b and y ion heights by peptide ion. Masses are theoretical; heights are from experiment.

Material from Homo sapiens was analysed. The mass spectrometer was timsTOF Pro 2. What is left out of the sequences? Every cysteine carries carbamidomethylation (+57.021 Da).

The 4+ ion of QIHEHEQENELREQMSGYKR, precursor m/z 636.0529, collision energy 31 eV
```text
[884.426]=100 "y14++"
[634.332]=46 "y10++"
[577.790]=43 "y9++"
[902.411]=38 "b7"
[698.854]=36 "y11++"
[755.875]=35 "y12++"
[451.709]=34 "b7++"
[820.396]=29 "y13++"
[645.310]=28 "b5"
[610.331]=27 "y5"
[774.353]=24 "b6"
```

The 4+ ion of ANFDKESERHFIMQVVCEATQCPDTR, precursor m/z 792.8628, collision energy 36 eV
```text
[607.781]=100 "b10++"
[792.352]=69 "b7"
[737.857]=67 "b12++"
[439.195]=59 "y7++"
[488.246]=58 "y4"
[867.407]=58 "b14++"
[877.383]=52 "y7"
[1341.099]=52 "b22++"
[948.420]=49 "y8"
[648.277]=48 "y5"
[1189.046]=48 "y19++"
[1046.491]=42 "b17++"
[619.250]=42 "y10++"
[1111.012]=42 "b18++"
[276.167]=41 "y2"
[776.336]=38 "y6"
[803.378]=37 "b13++"
[916.941]=37 "b15++"
[1146.530]=34 "b19++"
[1077.463]=34 "y9"
[1237.494]=30 "y10"
[1077.496]=29 "b9"
[921.395]=28 "b8"
[966.475]=23 "b16++"
[681.315]=14 "b11++"
[1197.054]=13 "b20++"
[705.320]=5 "b6"
```

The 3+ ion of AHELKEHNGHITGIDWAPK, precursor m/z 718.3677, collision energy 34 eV
```text
[851.937]=100 "y15++"
[826.911]=77 "b15++"
[451.230]=68 "b4"
[708.367]=60 "b6"
[501.282]=58 "y4"
[845.426]=36 "b7"
[1194.627]=10 "y11"
```

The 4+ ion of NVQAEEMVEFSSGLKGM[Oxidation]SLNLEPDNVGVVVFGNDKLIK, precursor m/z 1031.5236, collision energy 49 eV
```text
[260.197]=100 "y2"
[644.885]=81 "y12++"
[857.480]=61 "y16++"
[517.306]=61 "y9++"
[853.906]=59 "b16++"
[671.299]=57 "b6"
[342.177]=56 "b3"
[1288.762]=56 "y12"
[413.214]=55 "b4"
[1033.604]=54 "y9"
[1237.652]=53 "y23++"
[1132.672]=47 "y10"
[934.536]=45 "y8"
[978.544]=41 "y18++"
[566.840]=38 "y10++"
[1611.839]=37 "y30++"
[787.467]=33 "y7"
[802.340]=29 "b7"
[542.257]=16 "b5"
```

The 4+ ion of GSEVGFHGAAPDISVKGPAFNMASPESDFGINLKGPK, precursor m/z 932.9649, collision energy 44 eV
```text
[457.212]=100 "b10++"
[1401.737]=99 "y13"
[805.402]=97 "b17++"
[1153.086]=86 "y22++"
[714.321]=85 "b7"
[1089.038]=85 "y21++"
[301.187]=81 "y3"
[744.888]=72 "y14++"
[902.949]=71 "y17++"
[1085.523]=69 "b22++"
[712.844]=66 "b15++"
[656.409]=65 "y6"
[1088.610]=65 "y10"
[1508.266]=63 "y30++"
[889.447]=61 "b19++"
[776.891]=60 "b16++"
[780.407]=60 "y15++"
[1164.557]=58 "b24++"
[1424.680]=58 "b15"
[842.379]=52 "b9"
[771.342]=50 "b8"
[1238.580]=50 "b13"
[701.372]=49 "y13++"
[1020.003]=45 "b21++"
[1378.635]=45 "b28++"
[769.493]=43 "y7"
[1121.042]=43 "b23++"
[962.981]=41 "b20++"
[1488.769]=40 "y14"
[913.416]=40 "b10"
[826.515]=35 "y8"
[1175.642]=33 "y11"
[973.583]=26 "y9"
[274.103]=19 "b3"
[619.794]=19 "b13++"
[1559.806]=18 "y15"
[1125.496]=15 "b12"
[1304.684]=11 "y12"
```

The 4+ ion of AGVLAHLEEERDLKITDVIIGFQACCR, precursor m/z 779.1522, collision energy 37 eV
```text
[898.366]=100 "y7"
[694.276]=50 "y5"
[566.217]=48 "y4"
[1011.450]=43 "y8"
[841.344]=36 "y6"
[995.534]=35 "b18++"
[1137.129]=27 "b21++"
[421.176]=23 "y6++"
[1052.076]=23 "b19++"
[495.180]=23 "y3"
[506.229]=22 "y8++"
[335.150]=16 "y2"
[562.771]=16 "y9++"
[837.962]=16 "b15++"
[1124.534]=14 "y9"
[612.305]=13 "y10++"
[660.831]=13 "b12++"
[603.317]=12 "b11++"
[717.373]=12 "b13++"
[449.687]=11 "y7++"
[781.420]=10 "b14++"
[791.441]=10 "b8"
[1108.618]=10 "b20++"
[946.000]=10 "b17++"
[347.642]=9 "y5++"
[1274.692]=9 "b23++"
[888.486]=9 "b16++"
[412.255]=8 "b5"
[549.314]=8 "b6"
[1226.602]=8 "y20++"
[1223.602]=7 "y10"
[341.218]=6 "b4"
[1210.663]=6 "b22++"
[920.484]=5 "b9"
[1097.559]=5 "y18++"
[1338.629]=5 "y11"
[1433.738]=5 "b13"
[662.398]=3 "b7"
[1443.734]=1 "y24++"
```

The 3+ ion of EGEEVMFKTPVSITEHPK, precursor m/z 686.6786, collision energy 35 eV
```text
[1007.552]=100 "y9"
[406.219]=60 "y7++"
[807.440]=58 "y14++"
[1108.600]=56 "y10"
[692.385]=51 "y12++"
[724.399]=51 "y6"
[757.905]=50 "y13++"
[316.114]=47 "b3"
[675.265]=43 "b6"
[964.993]=36 "y17++"
[611.315]=35 "y5"
[618.851]=35 "y11++"
[445.157]=33 "b4"
[381.224]=32 "y3"
[510.267]=26 "y4"
[811.431]=24 "y7"
[1236.695]=22 "y11"
[1051.476]=18 "b9"
[910.499]=17 "y8"
[1383.763]=14 "y12"
[1514.804]=7 "y13"
[504.280]=5 "y9++"
```